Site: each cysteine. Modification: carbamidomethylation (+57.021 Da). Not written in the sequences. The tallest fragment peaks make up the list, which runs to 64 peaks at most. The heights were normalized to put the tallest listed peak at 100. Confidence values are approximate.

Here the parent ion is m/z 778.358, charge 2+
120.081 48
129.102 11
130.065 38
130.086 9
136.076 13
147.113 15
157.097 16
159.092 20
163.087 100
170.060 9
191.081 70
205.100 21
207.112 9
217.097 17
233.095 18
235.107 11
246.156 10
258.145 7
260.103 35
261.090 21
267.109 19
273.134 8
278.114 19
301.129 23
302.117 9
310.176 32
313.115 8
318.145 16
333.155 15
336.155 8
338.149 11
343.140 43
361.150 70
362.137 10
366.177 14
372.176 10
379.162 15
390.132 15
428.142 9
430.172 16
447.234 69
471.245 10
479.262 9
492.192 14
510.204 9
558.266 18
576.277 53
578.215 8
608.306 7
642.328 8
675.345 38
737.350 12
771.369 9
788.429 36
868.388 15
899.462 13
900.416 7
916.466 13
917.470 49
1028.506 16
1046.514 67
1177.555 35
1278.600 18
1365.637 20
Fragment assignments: 120.081 -> imm(F), 129.102 -> y1-H2O, 130.086 -> y1-NH3, 136.076 -> imm(Y), 147.113 -> y1, 163.087 -> a1, 191.081 -> b1, 205.100 -> TM-CO internal, 233.095 -> TM internal, 260.103 -> b2-H2O, 261.090 -> ME internal, 267.109 -> EH internal, 273.134 -> HY-CO internal, 278.114 -> b2, 301.129 -> HY internal, 310.176 -> y2, 361.150 -> b3-H2O, 362.137 -> TME internal, 366.177 -> VEH internal, 372.176 -> EEL internal, 379.162 -> b3, 390.132 -> MEE internal, 430.172 -> EHY internal, 447.234 -> y3, 471.245 -> EELV internal, 479.262 -> LVEH internal, 492.192 -> b4-H2O, 510.204 -> b4, 558.266 -> y4-H2O, 576.277 -> y4, 675.345 -> y5, 788.429 -> y6, 899.462 -> y7-H2O, 917.470 -> y7, 1028.506 -> y8-H2O, 1046.514 -> y8, 1177.555 -> y9, 1278.600 -> y10, 1365.637 -> y11
ID: (+43.01)-FSTMEELVEHYK
Estimated confidence: confident
Modified residues: carbamylation on the N-terminus; Chemical formula: C69H102N16O23S; Neutral mass: 1554.701 Da; Order taken from the database: none

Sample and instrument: Derived from Homo sapiens. The proteins had been digested by trypsin. Tandem mass spectra were obtained by HCD.